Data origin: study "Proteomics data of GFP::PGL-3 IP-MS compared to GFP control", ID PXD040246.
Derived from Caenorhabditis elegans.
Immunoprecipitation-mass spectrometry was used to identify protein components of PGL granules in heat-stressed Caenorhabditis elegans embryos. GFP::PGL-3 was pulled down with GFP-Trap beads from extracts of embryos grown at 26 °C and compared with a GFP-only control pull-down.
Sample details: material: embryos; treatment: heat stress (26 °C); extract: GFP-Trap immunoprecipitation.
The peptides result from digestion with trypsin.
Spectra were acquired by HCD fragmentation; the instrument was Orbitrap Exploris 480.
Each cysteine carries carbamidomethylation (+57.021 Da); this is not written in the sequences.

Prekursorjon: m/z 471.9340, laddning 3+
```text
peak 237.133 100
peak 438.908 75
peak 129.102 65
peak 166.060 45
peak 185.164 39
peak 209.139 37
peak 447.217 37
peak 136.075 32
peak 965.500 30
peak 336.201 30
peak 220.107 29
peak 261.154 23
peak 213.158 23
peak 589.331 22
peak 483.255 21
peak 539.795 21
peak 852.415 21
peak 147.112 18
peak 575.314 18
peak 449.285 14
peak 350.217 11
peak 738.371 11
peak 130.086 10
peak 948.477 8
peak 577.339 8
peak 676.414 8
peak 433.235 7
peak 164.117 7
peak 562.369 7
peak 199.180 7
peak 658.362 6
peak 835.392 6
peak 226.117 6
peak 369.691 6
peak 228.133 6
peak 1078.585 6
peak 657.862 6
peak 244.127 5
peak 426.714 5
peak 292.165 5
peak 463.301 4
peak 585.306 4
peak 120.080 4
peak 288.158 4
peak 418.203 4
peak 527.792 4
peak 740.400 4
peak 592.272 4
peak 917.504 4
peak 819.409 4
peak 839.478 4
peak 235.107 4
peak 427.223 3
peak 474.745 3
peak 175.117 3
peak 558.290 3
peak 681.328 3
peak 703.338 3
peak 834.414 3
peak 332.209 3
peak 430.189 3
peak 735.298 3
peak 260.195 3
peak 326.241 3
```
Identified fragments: {"147.112": "y(1)", "261.154": "y(2)", "447.217": "y(4)", "575.314": "y(5)", "288.158": "y(5)^2", "738.371": "y(6)", "369.691": "y(6)^2", "852.415": "y(7)", "426.714": "y(7)^2", "965.500": "y(8)", "483.255": "y(8)^2", "1078.585": "y(9)", "539.795": "y(9)^2", "589.331": "y(10)^2", "657.862": "y(11)^2", "438.908": "y(11)^3", "237.133": "b(2)", "336.201": "b(3)", "449.285": "b(4)", "562.369": "b(5)", "676.414": "b(6)", "839.478": "b(7)", "129.102": "y(1)-H2O", "130.086": "y(1)-NH3", "244.127": "y(2)-NH3", "430.189": "y(4)-NH3", "558.290": "y(5)-NH3", "834.414": "y(7)-H2O", "835.392": "y(7)-NH3", "418.203": "y(7)-NH3^2", "948.477": "y(8)-NH3", "474.745": "y(8)-NH3^2", "209.139": "a(2)", "185.164": "internal-VI-CO", "213.158": "internal-VI", "228.133": "internal-LN", "292.165": "internal-YK", "326.241": "internal-VIL", "350.217": "internal-HVI", "463.301": "internal-HVIL", "136.075": "immonium Y", "658.362": "y(11)^2 M+1"}
Peptide call: VHVILNYKGENK
Conf.: 0.99
Other contenders: none found
Modifications: none; Calculated monoisotopic mass: 1412.7776 Da; Error: +1.8 ppm; Bonds covered: 10 of 11; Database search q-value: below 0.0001; Source protein: Calreticulin (crt-1, P27798); Precursor neutral mass: 1412.780 Da; Stretches of unproven order: G9-E10